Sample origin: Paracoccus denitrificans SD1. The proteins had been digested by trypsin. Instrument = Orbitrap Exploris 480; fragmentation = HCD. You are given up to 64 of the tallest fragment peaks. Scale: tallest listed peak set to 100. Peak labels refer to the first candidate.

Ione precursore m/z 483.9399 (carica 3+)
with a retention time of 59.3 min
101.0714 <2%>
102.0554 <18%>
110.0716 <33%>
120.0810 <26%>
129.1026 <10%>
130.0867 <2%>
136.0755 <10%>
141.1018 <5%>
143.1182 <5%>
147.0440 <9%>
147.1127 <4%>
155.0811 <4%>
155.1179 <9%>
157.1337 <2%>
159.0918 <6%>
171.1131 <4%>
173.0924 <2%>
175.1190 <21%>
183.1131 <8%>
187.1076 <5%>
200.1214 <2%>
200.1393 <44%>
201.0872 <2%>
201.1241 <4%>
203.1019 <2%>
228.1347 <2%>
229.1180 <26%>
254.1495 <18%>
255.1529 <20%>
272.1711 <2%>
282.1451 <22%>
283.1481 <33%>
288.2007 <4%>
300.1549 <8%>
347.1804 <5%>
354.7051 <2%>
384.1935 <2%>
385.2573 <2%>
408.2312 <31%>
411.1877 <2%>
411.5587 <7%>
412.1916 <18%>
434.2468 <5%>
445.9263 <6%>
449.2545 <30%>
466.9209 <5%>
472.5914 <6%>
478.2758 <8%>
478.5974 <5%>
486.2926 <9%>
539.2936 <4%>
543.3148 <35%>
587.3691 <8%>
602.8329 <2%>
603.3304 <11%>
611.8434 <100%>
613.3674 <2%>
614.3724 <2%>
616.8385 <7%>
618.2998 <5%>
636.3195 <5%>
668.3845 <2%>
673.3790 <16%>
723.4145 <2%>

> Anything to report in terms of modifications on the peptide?
No, none.

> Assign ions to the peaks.
* 611.8434 = y9^2
* 200.1393 = a2
* 543.3148 = y8^2
* 110.0716 = immonium H
* 408.2312 = y9^3
* 175.1190 = y1
* 603.3304 = y9-NH3^2
* 486.2926 = y7^2
* 587.3691 = y4
* 478.2758 = IHNI internal
* 159.0918 = immonium W
* 445.9263 = y10^3
* 347.1804 = b3-H2O
* 288.2007 = y2
* 602.8329 = y9-H2O^2
* 668.3845 = y10^2
* 228.1347 = b2

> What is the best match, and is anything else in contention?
{"NIHNIRDWIIR": "very high"}